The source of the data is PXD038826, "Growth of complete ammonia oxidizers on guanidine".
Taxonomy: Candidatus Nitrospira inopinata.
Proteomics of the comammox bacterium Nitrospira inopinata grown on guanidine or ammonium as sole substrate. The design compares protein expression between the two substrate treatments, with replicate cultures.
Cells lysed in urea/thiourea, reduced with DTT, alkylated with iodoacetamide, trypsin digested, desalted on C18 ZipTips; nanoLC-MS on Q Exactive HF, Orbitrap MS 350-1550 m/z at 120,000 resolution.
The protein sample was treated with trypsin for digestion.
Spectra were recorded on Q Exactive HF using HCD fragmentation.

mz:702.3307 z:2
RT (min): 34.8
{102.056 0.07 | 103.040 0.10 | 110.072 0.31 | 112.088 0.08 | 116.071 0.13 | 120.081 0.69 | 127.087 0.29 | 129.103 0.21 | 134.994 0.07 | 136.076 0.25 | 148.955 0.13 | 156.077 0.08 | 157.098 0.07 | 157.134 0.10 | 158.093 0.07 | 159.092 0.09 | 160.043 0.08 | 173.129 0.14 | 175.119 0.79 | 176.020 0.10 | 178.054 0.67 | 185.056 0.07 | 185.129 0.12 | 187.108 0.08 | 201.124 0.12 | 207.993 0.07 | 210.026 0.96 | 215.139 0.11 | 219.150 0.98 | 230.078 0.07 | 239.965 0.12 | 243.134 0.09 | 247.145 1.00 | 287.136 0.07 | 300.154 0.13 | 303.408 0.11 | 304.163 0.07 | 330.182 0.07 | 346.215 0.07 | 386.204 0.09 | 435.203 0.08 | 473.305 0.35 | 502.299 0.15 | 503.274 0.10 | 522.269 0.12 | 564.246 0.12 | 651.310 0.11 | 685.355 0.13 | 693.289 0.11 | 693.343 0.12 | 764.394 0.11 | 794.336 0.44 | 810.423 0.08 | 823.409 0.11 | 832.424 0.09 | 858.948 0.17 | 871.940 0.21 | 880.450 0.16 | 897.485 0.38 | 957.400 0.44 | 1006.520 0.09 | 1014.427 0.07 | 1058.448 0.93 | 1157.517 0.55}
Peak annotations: 175.119 -> y1, 304.163 -> y2, 435.203 -> y3, 564.246 -> y4, 693.289 -> y5, 794.336 -> y6, 957.400 -> y7, 1058.448 -> y8, 1157.517 -> y9, 247.145 -> b2, 346.215 -> b3, 158.093 -> y1-NH3, 287.136 -> y2-NH3, 219.150 -> a2, 173.129 -> internal VT-CO, 201.124 -> internal VT, 102.056 -> imm. E, 112.088 -> imm. R-NH3, 120.081 -> imm. F, 136.076 -> imm. Y
Peptide: VFVTYTEEMER
Confidence in the match: 99%
Mass error: +2.1 ppm | Backbone bonds with an ion: 9 of 10 | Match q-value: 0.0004 | Protein match: Co-chaperonin GroES (groS, A0A0S4KUC6) | Residues: 22-32 | Organism: Candidatus Nitrospira | Order not shown by the fragments: V1-F2